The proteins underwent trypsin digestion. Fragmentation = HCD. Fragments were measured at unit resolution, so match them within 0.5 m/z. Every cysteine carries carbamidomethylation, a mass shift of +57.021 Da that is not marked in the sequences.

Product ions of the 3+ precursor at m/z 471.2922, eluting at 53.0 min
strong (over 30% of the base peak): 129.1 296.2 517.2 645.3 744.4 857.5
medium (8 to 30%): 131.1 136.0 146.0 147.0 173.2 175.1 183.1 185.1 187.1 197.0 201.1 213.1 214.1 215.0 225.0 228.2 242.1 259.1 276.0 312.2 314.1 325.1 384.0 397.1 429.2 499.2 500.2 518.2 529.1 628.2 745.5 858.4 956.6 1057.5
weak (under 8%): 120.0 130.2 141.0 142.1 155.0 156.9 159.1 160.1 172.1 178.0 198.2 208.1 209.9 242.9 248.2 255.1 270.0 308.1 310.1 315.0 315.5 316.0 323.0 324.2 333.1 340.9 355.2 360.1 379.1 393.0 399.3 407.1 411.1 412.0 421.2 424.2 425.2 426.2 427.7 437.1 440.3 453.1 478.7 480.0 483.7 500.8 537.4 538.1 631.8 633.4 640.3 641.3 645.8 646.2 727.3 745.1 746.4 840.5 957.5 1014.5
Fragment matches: y1 175.1; y2 276.0; y3 333.1; y5 517.2; y6 645.3; y7 744.4; y8 857.5; y8^2 429.2; y9 956.6; y10 1057.5; y10^2 529.1; b2 242.1; b3 355.2; y5-18 499.2; y5-17 500.2; b2-17 225.0; a2 214.1; y2-17 or y5^2 259.1; y5 isotope 518.2; y8 isotope 858.4; y9 isotope 957.5
Suggested sequence: IQLTVLVKPSGTR
Assignment confidence: 0.99
Runners-up: none found
PTMs: none
Formula: C63H114N18O18
Theoretical neutral mass: 1410.8558 Da
Bond coverage: 10 of 12
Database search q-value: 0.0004
Observed mass: 1410.855 Da
Residues whose order the peaks leave open: I1-Q2, P9-S10